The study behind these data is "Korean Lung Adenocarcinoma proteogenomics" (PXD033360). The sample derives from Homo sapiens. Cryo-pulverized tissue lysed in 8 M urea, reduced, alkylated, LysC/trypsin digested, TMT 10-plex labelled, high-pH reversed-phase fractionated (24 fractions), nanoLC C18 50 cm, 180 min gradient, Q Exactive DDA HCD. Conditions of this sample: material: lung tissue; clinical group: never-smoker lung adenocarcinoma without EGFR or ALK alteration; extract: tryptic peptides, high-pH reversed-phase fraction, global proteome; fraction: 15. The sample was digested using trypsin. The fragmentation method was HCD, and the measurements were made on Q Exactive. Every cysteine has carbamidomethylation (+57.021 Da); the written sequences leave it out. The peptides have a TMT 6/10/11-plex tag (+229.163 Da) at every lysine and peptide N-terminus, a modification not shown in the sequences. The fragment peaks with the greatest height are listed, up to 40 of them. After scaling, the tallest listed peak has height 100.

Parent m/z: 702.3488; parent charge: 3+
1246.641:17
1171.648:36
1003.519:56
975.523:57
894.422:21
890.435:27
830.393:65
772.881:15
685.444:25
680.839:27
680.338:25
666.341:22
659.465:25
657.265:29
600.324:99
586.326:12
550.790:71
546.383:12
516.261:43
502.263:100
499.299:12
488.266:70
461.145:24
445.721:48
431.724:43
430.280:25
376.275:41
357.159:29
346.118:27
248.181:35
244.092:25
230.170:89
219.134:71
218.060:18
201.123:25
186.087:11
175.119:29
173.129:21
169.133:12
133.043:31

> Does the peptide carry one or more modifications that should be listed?
Negative.

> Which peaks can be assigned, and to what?
219.134 y2 +TV; 890.435 b5; 445.721 b5²⁺; 1003.519 b6 +I; 502.263 b6²⁺; 550.790 b7²⁺ +P; 600.324 b8²⁺ +V; 680.338 b9²⁺ +C; 772.881 b11²⁺ +GQ; 830.393 b12²⁺ +D; 894.422 b13²⁺ +Q; 201.123 y2-H2O; 975.523 a6; 186.087 internal GQ; 218.060 internal CG; 244.092 internal QD; 346.118 internal CGQ; 357.159 internal PVC; 461.145 internal CGQD; 657.265 internal PVCGQD; 133.043 C(cam) immonium; 230.170 cleaved tag; 680.839 b9²⁺+i

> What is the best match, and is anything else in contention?
RQECSIPVCGQDQVTV, probability 0.99

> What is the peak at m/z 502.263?
m/z 502.263 is identified as b6²⁺, representing the first 6 residues (RQECSI), charge 2+.

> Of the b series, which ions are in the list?
b5, b6, b7, b8, b9, b11, b12 and b13.

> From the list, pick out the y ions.
y2.